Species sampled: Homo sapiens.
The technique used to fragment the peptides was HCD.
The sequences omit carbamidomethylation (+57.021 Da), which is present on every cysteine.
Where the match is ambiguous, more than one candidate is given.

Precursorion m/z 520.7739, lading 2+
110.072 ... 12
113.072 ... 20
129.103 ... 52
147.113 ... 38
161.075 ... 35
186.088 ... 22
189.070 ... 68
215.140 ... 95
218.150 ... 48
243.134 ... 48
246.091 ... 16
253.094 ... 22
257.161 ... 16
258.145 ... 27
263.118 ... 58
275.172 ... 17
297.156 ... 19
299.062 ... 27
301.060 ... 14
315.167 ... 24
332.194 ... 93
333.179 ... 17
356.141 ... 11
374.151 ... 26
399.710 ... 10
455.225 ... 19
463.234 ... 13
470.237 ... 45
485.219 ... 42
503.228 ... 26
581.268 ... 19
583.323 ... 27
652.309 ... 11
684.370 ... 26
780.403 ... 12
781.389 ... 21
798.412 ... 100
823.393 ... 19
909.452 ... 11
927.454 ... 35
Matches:
* LENTLHDAK - high
Formula: C44H73N13O16
Explained intensity: 54%
Cleavages seen: 8 of 8
Source protein: Phakinin (BFSP2, Q13515)
Position in protein: 345-353
Neutral mass: 1039.533 Da
Order not shown by the fragments: none
Fragment matches:
imm. H 110.07
y1-H2O+ 129.10
y1+ 147.11
a2+ 215.14
y2+ 218.15
b2+ 243.13
int. HD 253.09
y3-H2O+ 315.17
y3+ 333.18
y7++ 399.71
y8-H2O++ 455.23
y4+ 470.24
y5+ 583.32
y6+ 684.37
y7-H2O+ 780.40
y7-NH3+ 781.39
y7+ 798.41
b7+ 823.39
y8-H2O+ 909.45
y8+ 927.45